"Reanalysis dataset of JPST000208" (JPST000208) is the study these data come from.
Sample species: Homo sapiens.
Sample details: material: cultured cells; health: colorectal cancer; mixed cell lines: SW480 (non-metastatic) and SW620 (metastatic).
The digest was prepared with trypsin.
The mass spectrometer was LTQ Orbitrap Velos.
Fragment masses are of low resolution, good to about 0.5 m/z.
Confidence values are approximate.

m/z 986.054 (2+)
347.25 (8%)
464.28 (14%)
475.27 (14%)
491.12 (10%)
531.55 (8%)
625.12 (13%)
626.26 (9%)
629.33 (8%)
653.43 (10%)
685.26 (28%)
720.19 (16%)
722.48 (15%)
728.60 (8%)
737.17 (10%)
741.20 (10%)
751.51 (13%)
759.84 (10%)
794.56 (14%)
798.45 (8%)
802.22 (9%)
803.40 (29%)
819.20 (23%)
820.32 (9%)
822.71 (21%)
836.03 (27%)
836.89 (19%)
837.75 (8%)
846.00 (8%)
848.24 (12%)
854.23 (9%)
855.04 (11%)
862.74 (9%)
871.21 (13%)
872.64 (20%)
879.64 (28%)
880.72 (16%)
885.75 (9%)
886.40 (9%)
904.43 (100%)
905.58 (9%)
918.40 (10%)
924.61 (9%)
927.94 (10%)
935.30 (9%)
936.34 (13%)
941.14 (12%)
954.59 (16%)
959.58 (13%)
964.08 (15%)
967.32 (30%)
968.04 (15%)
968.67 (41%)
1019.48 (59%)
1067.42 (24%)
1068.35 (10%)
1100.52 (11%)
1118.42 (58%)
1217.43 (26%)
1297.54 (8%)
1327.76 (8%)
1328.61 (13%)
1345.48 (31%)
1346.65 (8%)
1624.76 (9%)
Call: VLNGNQQVVDTSLKQTVK
Confidence in the match: 99%
Elemental formula: C84H147N25O29
Cleavages seen: 10 of 17
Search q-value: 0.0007
Organism: Homo sapiens
Neutral mass: 1970.093 Da
Labelled peaks:
347.25 (8%) (y3)
464.28 (14%) (?)
475.27 (14%) (y4)
491.12 (10%) (?)
531.55 (8%) (?)
625.12 (13%) (?)
626.26 (9%) (?)
629.33 (8%) (?)
653.43 (10%) (?)
685.26 (28%) (?)
720.19 (16%) (?)
722.48 (15%) (?)
728.60 (8%) (?)
737.17 (10%) (b7-NH3)
741.20 (10%) (?)
751.51 (13%) (?)
759.84 (10%) (?)
794.56 (14%) (y14²⁺)
798.45 (8%) (?)
802.22 (9%) (?)
803.40 (29%) (y7)
819.20 (23%) (?)
820.32 (9%) (?)
822.71 (21%) (?)
836.03 (27%) (?)
836.89 (19%) (?)
837.75 (8%) (?)
846.00 (8%) (?)
848.24 (12%) (?)
854.23 (9%) (?)
855.04 (11%) (?)
862.74 (9%) (?)
871.21 (13%) (?)
872.64 (20%) (?)
879.64 (28%) (?)
880.72 (16%) (?)
885.75 (9%) (?)
886.40 (9%) (y8-H2O)
904.43 (100%) (y8)
905.58 (9%) (y8 13C)
918.40 (10%) (?)
924.61 (9%) (?)
927.94 (10%) (?)
935.30 (9%) (b9-NH3)
936.34 (13%) (y17²⁺)
941.14 (12%) (?)
954.59 (16%) (?)
959.58 (13%) (?)
964.08 (15%) (?)
967.32 (30%) (?)
968.04 (15%) (?)
968.67 (41%) (?)
1019.48 (59%) (y9)
1067.42 (24%) (b10)
1068.35 (10%) (b10 13C)
1100.52 (11%) (y10-H2O)
1118.42 (58%) (y10)
1217.43 (26%) (y11)
1297.54 (8%) (?)
1327.76 (8%) (?)
1328.61 (13%) (y12-NH3)
1345.48 (31%) (y12)
1346.65 (8%) (y12 13C)
1624.76 (9%) (b15)